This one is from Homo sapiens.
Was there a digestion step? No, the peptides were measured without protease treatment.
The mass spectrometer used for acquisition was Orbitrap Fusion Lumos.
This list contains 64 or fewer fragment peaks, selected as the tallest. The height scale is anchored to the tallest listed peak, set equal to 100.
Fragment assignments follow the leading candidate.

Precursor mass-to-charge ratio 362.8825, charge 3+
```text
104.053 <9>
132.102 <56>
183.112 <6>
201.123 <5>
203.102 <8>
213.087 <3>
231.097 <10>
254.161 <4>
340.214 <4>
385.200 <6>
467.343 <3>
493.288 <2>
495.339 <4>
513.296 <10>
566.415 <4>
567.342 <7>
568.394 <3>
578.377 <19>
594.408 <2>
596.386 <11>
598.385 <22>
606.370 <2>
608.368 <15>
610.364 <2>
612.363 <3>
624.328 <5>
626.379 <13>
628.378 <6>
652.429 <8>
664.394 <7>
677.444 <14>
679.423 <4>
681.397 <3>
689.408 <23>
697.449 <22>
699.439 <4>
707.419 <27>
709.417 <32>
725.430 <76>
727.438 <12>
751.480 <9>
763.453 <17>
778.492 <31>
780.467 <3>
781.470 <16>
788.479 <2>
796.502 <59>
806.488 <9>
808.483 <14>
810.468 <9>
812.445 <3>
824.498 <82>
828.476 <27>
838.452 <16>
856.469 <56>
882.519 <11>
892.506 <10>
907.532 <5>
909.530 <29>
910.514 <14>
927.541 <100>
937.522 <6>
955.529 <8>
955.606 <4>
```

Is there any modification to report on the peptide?
Modifications to report: none.

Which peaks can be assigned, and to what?
ion	m/z
y1 +L	132.102
b3 +MPR	385.200
b4 +K	513.296
b5 +I	626.379
b7 +TE	856.469
b8 +V	955.529
b5-H2O	608.368
b6-H2O	709.417
b7-H2O	838.452
b8-H2O	937.522
a5	598.385
a7	828.476
a8	927.541
int. PRKI	495.339
int. PRKIT	596.386
int. PRKITE	725.430
Imm-M	104.053

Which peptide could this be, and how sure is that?
MPRKITEVL [99%]

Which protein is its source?
GTP-binding protein 2 (GTPBP2, Q9BX10), residues 152 to 160.

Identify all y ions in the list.
y1.

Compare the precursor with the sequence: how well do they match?
The calculated m/z comes out at 362.8828, for an error of -0.9 ppm.